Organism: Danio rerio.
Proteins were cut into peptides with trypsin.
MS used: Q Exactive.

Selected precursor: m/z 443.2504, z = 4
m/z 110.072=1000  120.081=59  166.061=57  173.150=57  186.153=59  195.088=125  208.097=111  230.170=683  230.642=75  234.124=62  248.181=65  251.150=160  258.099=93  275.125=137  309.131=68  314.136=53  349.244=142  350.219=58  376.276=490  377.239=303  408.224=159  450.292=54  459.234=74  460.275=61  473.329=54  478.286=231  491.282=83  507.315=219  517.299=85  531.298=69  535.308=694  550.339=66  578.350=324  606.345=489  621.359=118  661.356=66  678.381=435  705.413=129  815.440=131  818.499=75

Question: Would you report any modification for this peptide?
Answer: Yep: a TMT 6/10/11-plex tag on the N-terminus and a TMT 6/10/11-plex tag on K12.

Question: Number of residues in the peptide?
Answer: Peptide length = 12 residues.

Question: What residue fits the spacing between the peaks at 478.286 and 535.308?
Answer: Observed difference: 57.022. Matching residue: glycine (G). Residue mass: 57.021.

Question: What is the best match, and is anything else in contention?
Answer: (+229.16)-FTGAVLHHGNMK(+229.16)
Estimated confidence: almost certain, 99%

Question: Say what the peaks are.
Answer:
110.072,immonium H
120.081,immonium F
195.088,internal HG
230.170,whole tag
251.150,internal LH
275.125,internal HH
309.131,internal HGN
349.244,a1
350.219,internal VLH
376.276,y1
377.239,b1
408.224,y5^2
450.292,a2
460.275,b2-H2O
478.286,b2
507.315,y2
517.299,b3-H2O
535.308,b3
578.350,a4
606.345,b4
621.359,y3
661.356,y4-NH3
678.381,y4
705.413,b5
815.440,y5
818.499,b6